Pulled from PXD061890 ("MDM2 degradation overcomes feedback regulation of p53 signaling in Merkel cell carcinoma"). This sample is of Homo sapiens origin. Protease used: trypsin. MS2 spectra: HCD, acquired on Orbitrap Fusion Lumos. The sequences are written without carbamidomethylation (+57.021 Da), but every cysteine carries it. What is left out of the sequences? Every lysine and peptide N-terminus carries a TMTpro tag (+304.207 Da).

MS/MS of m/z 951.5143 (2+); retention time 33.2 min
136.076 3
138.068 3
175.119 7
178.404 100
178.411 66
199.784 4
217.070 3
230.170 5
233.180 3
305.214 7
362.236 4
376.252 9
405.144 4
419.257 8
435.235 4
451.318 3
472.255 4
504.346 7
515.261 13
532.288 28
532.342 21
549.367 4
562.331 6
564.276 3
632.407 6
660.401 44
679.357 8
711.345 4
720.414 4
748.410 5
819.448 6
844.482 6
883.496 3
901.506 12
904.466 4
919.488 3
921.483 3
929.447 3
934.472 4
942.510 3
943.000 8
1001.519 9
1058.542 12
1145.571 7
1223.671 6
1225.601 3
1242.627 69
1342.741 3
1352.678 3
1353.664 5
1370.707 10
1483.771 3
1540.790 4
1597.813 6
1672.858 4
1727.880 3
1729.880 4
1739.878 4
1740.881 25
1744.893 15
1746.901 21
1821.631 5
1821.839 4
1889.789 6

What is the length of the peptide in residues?
Number of residues: 15.

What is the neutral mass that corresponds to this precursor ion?
1901.014 Da [(m/z − 1.00728) × 2].

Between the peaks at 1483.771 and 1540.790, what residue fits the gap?
The gap comes to 57.019. The residue that fits is glycine (G), residue mass 57.021.

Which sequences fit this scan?
GGLQPSGPPQFPPYR (99%)

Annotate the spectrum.
136.076 -> imm. Y, 175.119 -> y1, 305.214 -> intact tag, 362.236 -> b1, 419.257 -> b2, 435.235 -> y3, 504.346 -> a3, 515.261 -> y4-NH3, 532.288 -> y4, 532.342 -> b3, 564.276 -> int. PSGPPQ, 632.407 -> a4, 660.401 -> b4, 679.357 -> y5, 844.482 -> b6, 883.496 -> b7-H2O, 901.506 -> b7, 904.466 -> y7, 942.510 -> p-H2O(2+), 943.000 -> p-NH3(2+), 1001.519 -> y8, 1058.542 -> y9, 1145.571 -> y10, 1223.671 -> b10, 1225.601 -> y11-NH3, 1242.627 -> y11, 1352.678 -> y12-H2O, 1353.664 -> y12-NH3, 1483.771 -> y13, 1540.790 -> y14